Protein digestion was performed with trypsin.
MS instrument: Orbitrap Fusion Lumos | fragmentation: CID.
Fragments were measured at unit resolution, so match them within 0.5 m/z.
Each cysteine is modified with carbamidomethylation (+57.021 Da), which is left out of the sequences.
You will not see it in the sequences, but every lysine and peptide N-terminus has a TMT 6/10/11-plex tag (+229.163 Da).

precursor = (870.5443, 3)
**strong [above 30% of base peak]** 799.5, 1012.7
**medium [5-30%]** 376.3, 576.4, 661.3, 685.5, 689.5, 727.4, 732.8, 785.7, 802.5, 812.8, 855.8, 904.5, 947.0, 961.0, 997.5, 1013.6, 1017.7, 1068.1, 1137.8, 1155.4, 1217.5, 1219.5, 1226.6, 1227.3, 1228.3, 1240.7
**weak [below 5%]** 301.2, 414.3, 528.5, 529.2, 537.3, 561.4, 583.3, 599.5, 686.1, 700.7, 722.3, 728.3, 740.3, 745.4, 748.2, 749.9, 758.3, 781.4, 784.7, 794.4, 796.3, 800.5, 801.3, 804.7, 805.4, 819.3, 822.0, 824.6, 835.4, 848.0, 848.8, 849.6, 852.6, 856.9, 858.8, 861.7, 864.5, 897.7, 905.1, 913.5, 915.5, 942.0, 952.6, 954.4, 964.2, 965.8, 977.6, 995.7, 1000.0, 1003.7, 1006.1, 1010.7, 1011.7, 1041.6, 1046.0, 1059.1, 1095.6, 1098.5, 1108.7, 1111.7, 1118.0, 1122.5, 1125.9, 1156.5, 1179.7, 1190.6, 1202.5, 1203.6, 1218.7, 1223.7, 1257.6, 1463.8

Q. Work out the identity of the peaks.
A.
  376.3 y1 +K
  576.4 y3 +TV
  689.5 y4 +L
  802.5 y5 +I
  1012.7 y7 +PL
  685.5 y8²⁺ +K
  1041.6 y15²⁺
  1155.4 y17²⁺ +LN
  301.2 b1 +A
  414.3 b2 +L
  528.5 b3 +N
  599.5 b4 +A
  727.4 b5 +Q
  1111.7 b9
  1240.7 b10 +E
  961.0 b14²⁺
  1017.7 b15²⁺ +L
  1068.1 b16²⁺ +T
  799.5 y10²⁺ or b11²⁺
  904.5 b13²⁺ or y12-H2O²⁺
  728.3 b5 13C
  1013.6 y7 13C

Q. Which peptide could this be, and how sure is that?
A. ALNAQGLDVEKPLILTVK (confidence 0.99)

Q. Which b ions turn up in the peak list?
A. b1, b2, b3, b4, b5, b9, b10, b14, b15 and b16.

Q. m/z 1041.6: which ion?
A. m/z 1041.6, ion y15²⁺, the last 15 residues (AQGLDVEKPLILTVK), charge 2+.